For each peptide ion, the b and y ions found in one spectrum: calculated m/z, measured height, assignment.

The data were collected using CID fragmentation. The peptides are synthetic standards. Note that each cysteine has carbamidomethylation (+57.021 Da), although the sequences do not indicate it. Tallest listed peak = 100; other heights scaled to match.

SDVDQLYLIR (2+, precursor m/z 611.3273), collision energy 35
1. 175.119,9% <y1>
2. 203.066,6% <b2>
3. 288.203,38% <y2>
4. 302.135,13% <b3>
5. 339.221,1% <y5^2>
6. 401.287,81% <y3>
7. 403.250,3% <y6^2>
8. 417.162,15% <b4>
9. 460.764,1% <y7^2>
10. 510.298,32% <y8^2>
11. 545.220,22% <b5>
12. 564.350,100% <y4>
13. 567.811,2% <y9^2>
14. 658.304,47% <b6>
15. 677.434,48% <y5>
16. 805.493,31% <y6>
17. 821.368,46% <b7>
18. 920.520,61% <y7>
19. 934.452,29% <b8>
20. 1019.588,18% <y8>
21. 1047.536,52% <b9>

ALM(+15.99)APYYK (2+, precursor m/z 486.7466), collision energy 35
1. 147.113,2% <y1>
2. 185.128,17% <b2>
3. 285.650,1% <y4^2>
4. 310.176,3% <y2>
5. 332.164,18% <b3>
6. 394.686,73% <y6^2>
7. 403.201,10% <b4>
8. 451.228,19% <y7^2>
9. 473.239,1% <y3>
10. 500.254,1% <b5>
11. 570.292,27% <y4>
12. 641.329,74% <y5>
13. 663.317,2% <b6>
14. 788.365,100% <y6>
15. 826.380,9% <b7>
16. 901.449,1% <y7>

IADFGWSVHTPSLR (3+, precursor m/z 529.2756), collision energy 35
1. 175.119,1% <y1>
2. 185.128,15% <b2>
3. 188.121,1% <y3^2>
4. 236.648,1% <y4^2>
5. 287.171,1% <y5^2>
6. 288.203,1% <y2>
7. 300.155,9% <b3>
8. 355.701,3% <y6^2>
9. 375.235,1% <y3>
10. 405.235,2% <y7^2>
11. 447.224,4% <b4>
12. 448.751,10% <y8^2>
13. 472.288,6% <y4>
14. 504.245,4% <b5>
15. 507.246,2% <b9^2>
16. 541.791,9% <y9^2>
17. 557.769,1% <b10^2>
18. 570.301,52% <y10^2>
19. 573.336,4% <y5>
20. 606.296,1% <b11^2>
21. 643.836,50% <y11^2>
22. 690.325,2% <b6>
23. 706.354,1% <b13^2>
24. 710.394,3% <y6>
25. 736.868,100% <y13^2>
26. 777.357,1% <b7>
27. 809.463,1% <y7>
28. 876.425,1% <b8>
29. 896.495,1% <y8>
30. 1013.484,1% <b9>
31. 1114.532,1% <b10>

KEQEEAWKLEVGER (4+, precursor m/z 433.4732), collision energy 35
1. 152.584,1% <y2^2>
2. 175.119,3% <y1>
3. 181.095,4% <y3^2>
4. 193.605,1% <b3^2>
5. 230.629,9% <y4^2>
6. 258.127,9% <b4^2>
7. 258.145,9% <b2>
8. 277.496,1% <y7^3>
9. 295.151,1% <y5^2>
10. 304.162,5% <y2>
11. 322.648,33% <b5^2>
12. 339.522,11% <y8^3>
13. 358.167,20% <b6^2>
14. 361.183,36% <y3>
15. 363.201,28% <y9^3>
16. 381.533,3% <b9^3>
17. 386.203,6% <b3>
18. 406.216,10% <y10^3>
19. 424.547,77% <b10^3>
20. 449.230,2% <y11^3>
21. 451.206,4% <b7^2>
22. 457.570,4% <b11^3>
23. 460.251,10% <y4>
24. 476.577,4% <b12^3>
25. 508.780,100% <y8^2>
26. 515.246,20% <b4>
27. 515.254,20% <b8^2>
28. 519.591,2% <b13^3>
29. 544.298,67% <y9^2>
30. 571.796,6% <b9^2>
31. 589.294,2% <y5>
32. 608.820,15% <y10^2>
33. 636.317,51% <b10^2>
34. 644.289,18% <b5>
35. 673.341,1% <y11^2>
36. 685.851,6% <b11^2>
37. 702.378,1% <y6>
38. 714.362,1% <b12^2>
39. 715.326,3% <b6>
40. 737.370,1% <y12^2>
41. 830.473,1% <y7>
42. 901.405,1% <b7>
43. 1029.500,1% <b8>

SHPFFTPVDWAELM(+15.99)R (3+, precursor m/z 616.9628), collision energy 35
1. 175.119,2% <y1>
2. 218.123,1% <y3^2>
3. 225.098,5% <b2>
4. 235.113,1% <b4^2>
5. 282.644,1% <y4^2>
6. 318.163,2% <y5^2>
7. 322.151,13% <b3>
8. 322.154,13% <y2>
9. 359.171,2% <b6^2>
10. 407.698,16% <b7^2>
11. 411.202,24% <y6^2>
12. 435.238,31% <y3>
13. 457.232,20% <b8^2>
14. 468.716,27% <y7^2>
15. 469.219,27% <b4>
16. 514.745,25% <b9^2>
17. 518.250,2% <y8^2>
18. 564.281,96% <y4>
19. 566.776,47% <y9^2>
20. 607.785,44% <b10^2>
21. 617.300,1% <y10^2>
22. 635.318,77% <y5>
23. 643.304,100% <b11^2>
24. 690.834,2% <y11^2>
25. 707.825,28% <b12^2>
26. 717.336,32% <b6>
27. 764.367,36% <b13^2>
28. 764.369,36% <y12^2>
29. 812.895,27% <y13^2>
30. 814.388,3% <b7>
31. 821.397,25% <y6>
32. 837.885,36% <b14^2>
33. 881.424,1% <y14^2>
34. 913.457,26% <b8>
35. 936.424,35% <y7>
36. 1028.484,23% <b9>
37. 1035.493,3% <y8>
38. 1132.546,2% <y9>
39. 1214.563,3% <b10>
40. 1233.593,1% <y10>
41. 1285.600,1% <b11>
42. 1414.643,1% <b12>

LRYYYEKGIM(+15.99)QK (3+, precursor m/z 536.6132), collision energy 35
1. 217.132,3% <b3^2>
2. 270.192,6% <b2>
3. 275.171,7% <y2>
4. 298.663,5% <b4^2>
5. 360.707,11% <y6^2>
6. 380.195,3% <b5^2>
7. 422.207,100% <y3>
8. 425.229,6% <y7^2>
9. 506.760,32% <y8^2>
10. 508.764,76% <b7^2>
11. 537.274,1% <b8^2>
12. 588.292,9% <y9^2>
13. 592.312,44% <y5>
14. 593.816,4% <b9^2>
15. 596.319,24% <b4>
16. 669.824,21% <y10^2>
17. 720.407,13% <y6>
18. 731.363,46% <b11^2>
19. 759.382,25% <b5>
20. 849.450,2% <y7>
21. 888.425,46% <b6>
22. 1016.520,5% <b7>
23. 1073.542,1% <b8>
24. 1175.577,1% <y9>
25. 1186.625,1% <b9>